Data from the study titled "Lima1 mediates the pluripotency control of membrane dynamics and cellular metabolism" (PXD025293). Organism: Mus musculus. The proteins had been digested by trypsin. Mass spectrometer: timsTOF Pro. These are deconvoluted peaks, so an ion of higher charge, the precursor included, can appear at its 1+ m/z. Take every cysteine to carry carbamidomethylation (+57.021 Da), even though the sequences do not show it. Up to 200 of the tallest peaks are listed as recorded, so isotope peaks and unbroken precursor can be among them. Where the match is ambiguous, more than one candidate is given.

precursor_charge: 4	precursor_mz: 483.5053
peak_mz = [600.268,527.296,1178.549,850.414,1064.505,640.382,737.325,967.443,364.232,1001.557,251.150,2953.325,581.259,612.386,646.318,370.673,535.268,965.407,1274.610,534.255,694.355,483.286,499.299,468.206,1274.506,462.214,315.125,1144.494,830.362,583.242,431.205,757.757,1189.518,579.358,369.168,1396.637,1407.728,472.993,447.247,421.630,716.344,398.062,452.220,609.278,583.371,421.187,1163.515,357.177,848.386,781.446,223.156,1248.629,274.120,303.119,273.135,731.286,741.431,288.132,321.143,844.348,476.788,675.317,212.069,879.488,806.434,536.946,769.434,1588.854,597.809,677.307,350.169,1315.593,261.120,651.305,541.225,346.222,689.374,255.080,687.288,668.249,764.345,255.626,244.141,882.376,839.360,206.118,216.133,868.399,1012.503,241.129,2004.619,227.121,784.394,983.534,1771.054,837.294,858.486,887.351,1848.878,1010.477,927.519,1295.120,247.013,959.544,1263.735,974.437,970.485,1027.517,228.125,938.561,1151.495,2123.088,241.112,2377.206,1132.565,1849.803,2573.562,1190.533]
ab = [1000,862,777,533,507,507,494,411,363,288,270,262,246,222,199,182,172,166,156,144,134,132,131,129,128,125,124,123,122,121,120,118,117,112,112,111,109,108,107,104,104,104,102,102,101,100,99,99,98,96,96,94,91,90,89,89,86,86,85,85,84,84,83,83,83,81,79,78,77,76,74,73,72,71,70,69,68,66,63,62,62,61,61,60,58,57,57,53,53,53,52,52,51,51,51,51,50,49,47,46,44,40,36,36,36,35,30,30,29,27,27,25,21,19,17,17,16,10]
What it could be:
1. HLIYLINDVLHHCQR	99%
Modified residues: only the fixed ones | Theoretical neutral mass: 1929.9996 Da | Bonds covered: 9 of 14 | Source protein: Calcium homeostasis endoplasmic reticulum protein (Cherp, Q8CGZ0) | Species: Mus musculus | Cleavage: one end was not made by the enzyme | Stretches of unproven order: H1-L2, D8-V9, H12-R15
Annotation: 223.156: a2, 251.150: b2, 346.222: b3-H2O, 364.232: b3, 369.168: y5++, 499.299: a4, 527.296: b4, 581.259: y9-NH3++, 583.242: y4-NH3, 600.268: y4, 612.386: a5, 640.382: b5, 646.318: y10++, 694.355: y11-NH3++, 737.325: y5, 784.394: y12++, 850.414: y6, 1064.505: y8, 1178.549: y9, 1274.610: y10-NH3